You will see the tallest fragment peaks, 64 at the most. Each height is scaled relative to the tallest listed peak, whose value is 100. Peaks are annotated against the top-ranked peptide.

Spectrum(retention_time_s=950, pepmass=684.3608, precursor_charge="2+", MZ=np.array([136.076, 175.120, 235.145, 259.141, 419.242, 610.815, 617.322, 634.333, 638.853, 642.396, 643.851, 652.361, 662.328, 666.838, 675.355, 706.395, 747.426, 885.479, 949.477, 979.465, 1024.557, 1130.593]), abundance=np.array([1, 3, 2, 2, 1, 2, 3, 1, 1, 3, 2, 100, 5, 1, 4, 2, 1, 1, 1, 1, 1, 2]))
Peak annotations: y1 (175.120), y6 (706.395), y8 (949.477), b3 (419.242), b5 (662.328), b8 (979.465), y2-NH3 (259.141), y6-CH4SO (642.396), y8-CH4SO (885.479), a2 (235.145), a5 (634.333), precursor-CH4SO^2 (652.361), precursor-H2O^2 (675.355), Y immonium (136.076)
Proposed peptide: YVRQDLM(ox)GITR (0.90)
Molecular formula: C58H98N18O18S
Precursor error: +3.2 ppm
Matched intensity: 91%
Observed mass: 1366.707 Da
Order taken from the database: Y1-R3, Q4-D5, L6-G8, I9-T10

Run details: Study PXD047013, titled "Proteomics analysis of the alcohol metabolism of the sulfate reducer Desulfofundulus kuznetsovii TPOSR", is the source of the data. Taxon: Desulfofundulus sp. TPOSR. Recorded for this sample: strain: TPOSR (DSM 110707); genome: GCF_011393055.1; material: cells; treatment: lactate (20 mM) as electron donor; time: mid-exponential phase. Protease: trypsin. How were the spectra acquired? On Orbitrap Exploris 480, using HCD.